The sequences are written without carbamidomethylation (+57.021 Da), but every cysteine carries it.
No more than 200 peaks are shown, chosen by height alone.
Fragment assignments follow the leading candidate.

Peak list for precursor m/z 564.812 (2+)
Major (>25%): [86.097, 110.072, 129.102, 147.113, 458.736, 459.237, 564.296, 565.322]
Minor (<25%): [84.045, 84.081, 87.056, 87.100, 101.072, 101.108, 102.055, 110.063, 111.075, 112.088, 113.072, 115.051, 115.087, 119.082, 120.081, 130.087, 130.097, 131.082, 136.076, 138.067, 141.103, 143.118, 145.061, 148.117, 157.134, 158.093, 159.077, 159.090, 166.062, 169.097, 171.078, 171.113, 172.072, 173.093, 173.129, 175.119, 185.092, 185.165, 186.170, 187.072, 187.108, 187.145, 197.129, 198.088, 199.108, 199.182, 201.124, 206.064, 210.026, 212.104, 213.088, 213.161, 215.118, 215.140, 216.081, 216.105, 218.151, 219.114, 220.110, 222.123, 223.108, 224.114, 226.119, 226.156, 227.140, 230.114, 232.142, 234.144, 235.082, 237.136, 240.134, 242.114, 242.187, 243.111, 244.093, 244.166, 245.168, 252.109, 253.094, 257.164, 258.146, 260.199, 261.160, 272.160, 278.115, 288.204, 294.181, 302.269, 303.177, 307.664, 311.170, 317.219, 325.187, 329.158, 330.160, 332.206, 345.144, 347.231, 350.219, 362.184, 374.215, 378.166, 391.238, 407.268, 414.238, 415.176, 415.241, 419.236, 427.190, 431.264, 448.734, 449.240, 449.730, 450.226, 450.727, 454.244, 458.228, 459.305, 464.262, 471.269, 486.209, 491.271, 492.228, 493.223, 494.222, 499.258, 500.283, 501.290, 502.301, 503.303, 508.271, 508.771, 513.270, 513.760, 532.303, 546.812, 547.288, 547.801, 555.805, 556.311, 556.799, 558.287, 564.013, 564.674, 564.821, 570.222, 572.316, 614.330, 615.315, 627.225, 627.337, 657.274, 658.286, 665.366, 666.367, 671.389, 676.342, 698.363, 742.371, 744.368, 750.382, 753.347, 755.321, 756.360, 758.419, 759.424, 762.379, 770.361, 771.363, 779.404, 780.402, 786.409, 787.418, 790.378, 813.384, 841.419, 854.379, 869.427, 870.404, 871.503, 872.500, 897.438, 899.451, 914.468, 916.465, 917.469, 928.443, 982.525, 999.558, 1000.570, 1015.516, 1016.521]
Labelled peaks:
mz,ion
147.113,y1 +K
260.199,y2 +L
317.219,y3 +G
431.264,y4 +N
502.301,y5 +A
665.366,y6 +Y
779.404,y7 +N
916.465,y8 +H
458.736,y8++
508.271,y9++ +V
213.161,b2 +LV
350.219,b3 +H
464.262,b4 +N
698.363,b6 +YA
869.427,b8 +NG
129.102,y1-H2O
130.087,y1-NH3
242.187,y2-H2O
414.238,y4-NH3
762.379,y7-NH3
450.226,y8-NH3++
332.206,b3-H2O
185.165,a2
555.805,prec-H2O++
143.118,GL-CO internal
171.113,GL internal
172.072,NG internal
224.114,HN-CO internal
237.136,VH internal
243.111,ANG internal
252.109,HN internal
278.115,NY internal
415.176,HNY internal
486.209,HNYA internal
84.081,immonium K-NH3
86.097,immonium L/I
87.056,immonium N
101.108,immonium K
110.072,immonium H
136.076,immonium Y
87.100,immonium L/I iso1
111.075,immonium H iso1
148.117,y1 iso1
186.170,a2 iso1
450.727,y8-NH3++ iso1
459.237,y8++ iso1
503.303,y5 iso1
508.771,y9++ iso1
556.311,prec-H2O++ iso1
666.367,y6 iso1
780.402,y7 iso1
917.469,y8 iso1
Proposed sequence: LVHNYANGLK - 99%
PTMs: none; Molecular formula: C51H81N15O14; Share of listed intensity explained: 47%; Bonds covered: 9 of 9

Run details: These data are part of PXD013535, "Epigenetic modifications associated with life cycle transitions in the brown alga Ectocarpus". The biological source of the sample is Ectocarpus siliculosus. Conditions of this sample: strain: Ec32; material: histones from isolated nuclei; extract: acid-extracted histones, SDS-PAGE gel band, protease digest. Enzyme: trypsin. The spectra come from Q Exactive HF-X, and fragmentation was by HCD.